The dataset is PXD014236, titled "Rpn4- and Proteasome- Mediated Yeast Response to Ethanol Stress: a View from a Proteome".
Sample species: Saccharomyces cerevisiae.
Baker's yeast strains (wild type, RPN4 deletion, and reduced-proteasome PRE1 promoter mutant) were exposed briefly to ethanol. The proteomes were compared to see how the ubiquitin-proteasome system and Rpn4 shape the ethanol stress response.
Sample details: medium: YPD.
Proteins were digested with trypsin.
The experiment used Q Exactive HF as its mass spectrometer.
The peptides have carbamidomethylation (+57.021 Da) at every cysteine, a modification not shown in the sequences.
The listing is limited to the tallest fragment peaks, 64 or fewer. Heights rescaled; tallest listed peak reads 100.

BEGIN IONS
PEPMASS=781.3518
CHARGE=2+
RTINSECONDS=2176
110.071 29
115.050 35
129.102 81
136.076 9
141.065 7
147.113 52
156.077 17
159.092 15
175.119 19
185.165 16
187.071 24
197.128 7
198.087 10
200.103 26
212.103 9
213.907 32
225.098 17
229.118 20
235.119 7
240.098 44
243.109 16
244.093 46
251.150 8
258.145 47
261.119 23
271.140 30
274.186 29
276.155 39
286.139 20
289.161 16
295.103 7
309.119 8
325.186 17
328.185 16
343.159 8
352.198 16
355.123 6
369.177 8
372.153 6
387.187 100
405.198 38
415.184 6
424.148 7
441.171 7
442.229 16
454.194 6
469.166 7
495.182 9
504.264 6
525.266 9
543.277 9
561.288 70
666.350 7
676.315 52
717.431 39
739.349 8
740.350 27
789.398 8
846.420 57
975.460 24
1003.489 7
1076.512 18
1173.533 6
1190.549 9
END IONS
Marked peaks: y1 +K 147.11; y2 +E 276.16; y3 +E 405.20; y4 +V 504.26; y5 +G 561.29; y6 +D 676.32; y7 +L 789.40; y8 +G 846.42; y9 +E 975.46; y10 +T 1076.51; y11 +N 1190.55; b2 +GG 115.05; b3 +E 244.09; b4 +Q 372.15; y1-H2O 129.10; y2-H2O 258.15; y3-H2O 387.19; y5-H2O 543.28; y11-NH3 1173.53; b4-NH3 355.12; b5-NH3 469.17; int. GE 187.07; int. LD 229.12; int. QN 243.11; int. GLD 286.14; int. GLDG 343.16; int. EGLD 415.18
Likeliest peptide: GGEQNTEGLDGVEEK
Match confidence: 99%
Other candidates: -
Modifications: none; Monoisotopic mass: 1560.6904 Da; Precursor error: -0.8 ppm; Backbone bonds with an ion: 13 of 14; Protein match: Midasin (MDN1, Q12019); Residues: 4371-4385; Observed mass: 1560.689 Da; Order not fixed by the main ion series: none